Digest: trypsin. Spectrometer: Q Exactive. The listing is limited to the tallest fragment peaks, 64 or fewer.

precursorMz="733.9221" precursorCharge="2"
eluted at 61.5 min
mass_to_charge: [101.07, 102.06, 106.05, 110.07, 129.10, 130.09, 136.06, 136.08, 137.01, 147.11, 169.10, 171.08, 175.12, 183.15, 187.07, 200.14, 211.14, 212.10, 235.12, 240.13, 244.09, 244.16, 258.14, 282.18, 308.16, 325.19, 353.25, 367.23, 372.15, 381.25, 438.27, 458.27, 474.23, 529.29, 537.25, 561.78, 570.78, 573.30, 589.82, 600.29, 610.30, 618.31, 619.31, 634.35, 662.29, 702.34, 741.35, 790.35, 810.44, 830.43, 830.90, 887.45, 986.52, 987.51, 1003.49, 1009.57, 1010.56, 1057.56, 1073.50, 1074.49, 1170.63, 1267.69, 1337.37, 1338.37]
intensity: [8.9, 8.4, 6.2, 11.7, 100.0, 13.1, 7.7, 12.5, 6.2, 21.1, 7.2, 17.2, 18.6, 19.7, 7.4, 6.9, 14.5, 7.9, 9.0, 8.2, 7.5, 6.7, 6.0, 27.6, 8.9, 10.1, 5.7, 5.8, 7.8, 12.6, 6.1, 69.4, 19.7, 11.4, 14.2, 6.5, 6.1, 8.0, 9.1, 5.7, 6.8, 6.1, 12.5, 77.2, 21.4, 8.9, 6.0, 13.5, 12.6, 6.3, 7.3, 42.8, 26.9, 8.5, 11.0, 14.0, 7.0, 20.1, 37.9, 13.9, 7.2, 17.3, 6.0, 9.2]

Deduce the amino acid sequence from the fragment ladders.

The precursor ion at m/z 733.9221 carries charge 2+, so its neutral mass is 1465.830 Da.

The y series goes from the C-terminus, and its starting value is water plus a proton (19.018):
y1 175.12: +156.10 = R
y? 458.27: +283.15 = possibly P + W (order not shown)
y? 573.30: +115.03 = D
y? 702.34: +129.04 = E
y? 830.43: +128.09 = K
y? 887.45: +57.02 = G
y? 986.52: +99.07 = V
y? 1057.56: +71.04 = A
y? 1170.63: +113.07 = L/I
y? 1267.69: +97.06 = P
Subtract the last y ion from the whole peptide (MH+): 199.15 = possibly A + K (order not shown)

b series, reading in from the N-terminus, initial value a proton (1.007):
b2 200.14: +199.13 = possibly A + K (order not shown)
b? 1009.57: +809.43 = a gap that this step does not resolve

Sequence with mass gaps: [199.13 Da]PLAVGKED[283.15 Da]R. Leu and Ile weigh the same, so both are written L.

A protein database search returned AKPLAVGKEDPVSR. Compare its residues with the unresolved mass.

AK weighs 199.132, for the gap of 199.13.
PVS weighs 283.153, for the gap of 283.15.
Its calculated mass is 1465.825 Da, and the precursor gives 1465.830.

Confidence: 0.99
Assigned peaks: 175.12 = y1; 458.27 = y4; 573.30 = y5; 702.34 = y6; 830.43 = y7; 887.45 = y8; 986.52 = y9; 1057.56 = y10; 529.29 = y10^2+; 1170.63 = y11; 1267.69 = y12; 634.35 = y12^2+; 200.14 = b2; 1009.57 = b10; 282.18 = PLA internal; 381.25 = PLAV internal; 438.27 = PLAVG internal; 102.06 = Imm-E